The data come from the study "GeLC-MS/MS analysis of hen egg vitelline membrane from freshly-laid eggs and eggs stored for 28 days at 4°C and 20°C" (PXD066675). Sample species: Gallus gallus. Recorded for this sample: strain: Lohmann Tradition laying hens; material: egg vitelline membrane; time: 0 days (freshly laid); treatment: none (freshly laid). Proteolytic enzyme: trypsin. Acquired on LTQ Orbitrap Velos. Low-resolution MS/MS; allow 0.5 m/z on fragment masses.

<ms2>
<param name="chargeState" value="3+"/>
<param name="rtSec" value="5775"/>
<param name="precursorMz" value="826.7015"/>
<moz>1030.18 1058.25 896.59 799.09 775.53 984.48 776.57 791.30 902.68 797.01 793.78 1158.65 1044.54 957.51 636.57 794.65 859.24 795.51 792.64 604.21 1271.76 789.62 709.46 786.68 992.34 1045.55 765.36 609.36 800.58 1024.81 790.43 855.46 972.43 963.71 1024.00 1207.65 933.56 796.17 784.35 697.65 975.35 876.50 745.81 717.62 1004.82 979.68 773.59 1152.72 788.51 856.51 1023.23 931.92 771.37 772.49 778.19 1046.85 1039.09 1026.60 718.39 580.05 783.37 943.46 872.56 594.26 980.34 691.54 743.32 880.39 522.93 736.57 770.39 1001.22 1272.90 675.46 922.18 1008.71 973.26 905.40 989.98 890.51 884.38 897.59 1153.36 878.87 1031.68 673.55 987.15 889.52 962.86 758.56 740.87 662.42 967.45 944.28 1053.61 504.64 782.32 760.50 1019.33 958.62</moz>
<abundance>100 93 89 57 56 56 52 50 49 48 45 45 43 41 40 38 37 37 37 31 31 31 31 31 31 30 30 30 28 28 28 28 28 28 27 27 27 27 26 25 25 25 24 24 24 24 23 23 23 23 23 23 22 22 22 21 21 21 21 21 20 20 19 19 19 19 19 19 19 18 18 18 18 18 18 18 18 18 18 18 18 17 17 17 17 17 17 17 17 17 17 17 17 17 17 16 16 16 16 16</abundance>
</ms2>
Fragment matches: 594.26 y5, 709.46 y6 +D, 957.51 y8 +TM(+15.99), 1044.54 y9 +S, 1207.65 y10 +Y, 717.62 y12^2 +LI, 859.24 y15^2 +PGE, 902.68 y16^2 +S, 675.46 b6, 1158.65 b11, 580.05 b11^2, 1271.76 b12 +I, 636.57 b12^2, 1152.72 b21^2, 958.62 y8 isotope, 1272.90 b12 isotope
Top candidate: IGNNIYSPGELIYSTM(+15.99)DSDGC(+57.02)R (99%)
Formula: C103H160N28O39S2
Precursor mass error: -0.5 ppm
Matched intensity: 17%
Bonds covered: 10 of 21
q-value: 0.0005
From protein: Mucin-5AC (A0A8V1A049)
Position in protein: 69-90
Observed mass: 2477.083 Da
Stretches of unproven order: I1-Y6, P8-E10, T15-M16, S18-C21